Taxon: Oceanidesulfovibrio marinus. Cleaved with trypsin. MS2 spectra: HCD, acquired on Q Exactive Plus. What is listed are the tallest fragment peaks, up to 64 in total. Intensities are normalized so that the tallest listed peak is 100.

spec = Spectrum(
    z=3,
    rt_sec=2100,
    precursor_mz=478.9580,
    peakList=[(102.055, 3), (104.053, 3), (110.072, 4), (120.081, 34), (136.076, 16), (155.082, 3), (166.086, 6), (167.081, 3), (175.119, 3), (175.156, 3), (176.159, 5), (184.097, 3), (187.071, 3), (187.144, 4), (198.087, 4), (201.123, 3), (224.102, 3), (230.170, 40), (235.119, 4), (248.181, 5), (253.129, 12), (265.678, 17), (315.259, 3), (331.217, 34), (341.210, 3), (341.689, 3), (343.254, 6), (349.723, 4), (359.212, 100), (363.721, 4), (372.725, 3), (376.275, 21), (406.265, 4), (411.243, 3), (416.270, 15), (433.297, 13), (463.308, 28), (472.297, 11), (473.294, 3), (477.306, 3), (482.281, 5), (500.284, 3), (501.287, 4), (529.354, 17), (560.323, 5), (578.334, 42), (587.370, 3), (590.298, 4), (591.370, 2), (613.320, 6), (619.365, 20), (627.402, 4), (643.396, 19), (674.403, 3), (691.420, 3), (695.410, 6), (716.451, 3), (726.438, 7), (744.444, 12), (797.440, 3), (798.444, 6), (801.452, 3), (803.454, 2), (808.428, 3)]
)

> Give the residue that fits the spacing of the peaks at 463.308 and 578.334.
The gap amounts to 115.026; the matching residue is aspartate (D) at residue mass 115.027.

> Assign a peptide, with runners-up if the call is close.
(tmt)-SVLNTLDSK(tmt) (confidence 99%)

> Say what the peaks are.
tag ion 230.170, y1 376.275, b2 416.270, y2 463.308, b3 529.354, y3-H2O 560.323, y3 578.334, b4 643.396, y4 691.420, a5 716.451, b5-H2O 726.438, b5 744.444

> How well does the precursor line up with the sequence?
The theoretical m/z is 478.9571, which gives an error of +1.8 ppm.

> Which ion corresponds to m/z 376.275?
The ion y1 accounts for m/z 376.275: the last residue (K), charge 1+.